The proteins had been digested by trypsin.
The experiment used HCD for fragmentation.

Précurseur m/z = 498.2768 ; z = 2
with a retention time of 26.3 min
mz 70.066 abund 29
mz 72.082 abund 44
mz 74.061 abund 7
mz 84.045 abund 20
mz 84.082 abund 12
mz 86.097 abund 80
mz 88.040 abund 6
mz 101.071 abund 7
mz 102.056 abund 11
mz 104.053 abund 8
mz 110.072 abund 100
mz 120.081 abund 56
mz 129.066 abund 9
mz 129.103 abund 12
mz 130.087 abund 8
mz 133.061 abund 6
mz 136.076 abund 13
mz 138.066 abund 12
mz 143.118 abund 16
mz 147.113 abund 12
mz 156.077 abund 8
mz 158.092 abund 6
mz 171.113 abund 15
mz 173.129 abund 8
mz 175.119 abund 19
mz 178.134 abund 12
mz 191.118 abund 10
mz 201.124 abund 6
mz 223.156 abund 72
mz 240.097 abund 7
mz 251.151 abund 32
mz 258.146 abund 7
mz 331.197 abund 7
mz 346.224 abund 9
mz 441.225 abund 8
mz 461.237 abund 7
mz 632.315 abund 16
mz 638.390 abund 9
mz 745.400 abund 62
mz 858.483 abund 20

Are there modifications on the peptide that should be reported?
No, nothing to report.

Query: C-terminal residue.
Arginine (R)

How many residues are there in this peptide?
Its length is 8 residues.

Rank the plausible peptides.
HIISSPWR (prob. 99%)

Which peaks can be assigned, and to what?
H immonium: 110.072
L/I immonium: 86.097
a2: 223.156
y6: 745.400
b2: 251.151
P immonium: 70.066
y7: 858.483
y1: 175.119
y5: 632.315
b3-18: 346.224
internal IS-28: 173.129
y3-17: 441.225
internal IS: 201.124
y1-17: 158.092

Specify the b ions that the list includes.
b2.

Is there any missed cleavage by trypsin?
Missed cleavages: none.

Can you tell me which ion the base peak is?
m/z 110.072 is H immonium: the immonium ion of histidine.

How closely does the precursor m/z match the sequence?
The theoretical m/z is 498.2747, which gives an error of +4.2 ppm.